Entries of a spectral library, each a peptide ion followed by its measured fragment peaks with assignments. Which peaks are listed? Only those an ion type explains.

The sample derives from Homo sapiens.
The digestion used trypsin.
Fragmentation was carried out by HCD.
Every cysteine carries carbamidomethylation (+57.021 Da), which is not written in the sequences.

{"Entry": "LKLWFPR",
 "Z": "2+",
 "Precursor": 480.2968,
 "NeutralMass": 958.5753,
 "mass_to_charge": [175.119,224.176,225.159,242.187,255.145,272.173,300.169,337.260,355.271,402.214,415.241,419.240,423.753,605.320,718.404,846.499],
 "h": [59,20,35,151,118,76,42,37,92,41,12,165,127,489,1000,48],
 "ion": ["y(1)","b(2)-H2O","b(2)-NH3","b(2)","y(2)-NH3","y(2)","int(LW)","b(3)-H2O","b(3)","y(3)-NH3","y(6)-NH3²⁺","y(3)","y(6)²⁺","y(4)","y(5)","y(6)"]}
P(correct): 99%

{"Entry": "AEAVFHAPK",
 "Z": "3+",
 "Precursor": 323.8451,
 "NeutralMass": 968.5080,
 "mass_to_charge": [110.072,120.082,129.103,130.087,143.119,147.114,171.114,173.093,181.110,183.078,201.088,209.105,226.156,226.635,244.167,257.140,285.136,300.171,315.204,349.704,356.173,384.208,385.223,440.739,452.264,455.242,599.333,637.312,698.402],
 "h": [245,337,234,103,709,210,194,1000,49,91,418,275,132,109,542,70,444,289,505,210,720,119,201,175,279,202,703,107,148],
 "ion": ["immonium H","immonium F","y(1)-H2O","y(1)-NH3","int(AV-CO)","y(1)","int(AV)","a(2)","int(HA-CO)","b(2)-H2O","b(2)","int(HA)","y(2)-H2O","y(4)²⁺","y(2)","int(FH-CO)","int(FH)","y(5)²⁺","y(3)","y(6)²⁺","int(FHA)","int(VFH)","y(7)²⁺","y(8)-H2O²⁺","y(4)","int(AVFH)","y(5)","b(6)-H2O","y(6)"]}
P(correct): 99%

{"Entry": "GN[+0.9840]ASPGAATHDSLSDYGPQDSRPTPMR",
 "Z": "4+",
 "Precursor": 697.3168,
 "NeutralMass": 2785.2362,
 "mass_to_charge": [173.056,175.119,226.118,244.092,297.154,303.129,313.114,331.125,341.145,422.725,592.794,621.305,702.836,760.350,768.021,787.028,803.867,819.380,848.388,872.069,903.926,904.425,961.437,1029.967],
 "h": [38,92,42,137,51,39,92,133,41,203,40,120,188,49,52,145,207,1000,135,101,54,100,54,48],
 "ion": ["b(2)","y(1)","int(PGA)","b(3)","int(PGAA)","a(4)","b(4)-H2O","b(4)","int(PQD)","y(7)²⁺","y(10)²⁺","y(11)²⁺","y(12)²⁺","y(13)²⁺","y(21)³⁺","y(22)³⁺","y(14)²⁺","y(23)³⁺","y(24)³⁺","y(25)³⁺","y(16)²⁺","y(16)²⁺ M+1","y(17)²⁺","y(18)²⁺"]}
P(correct): 99%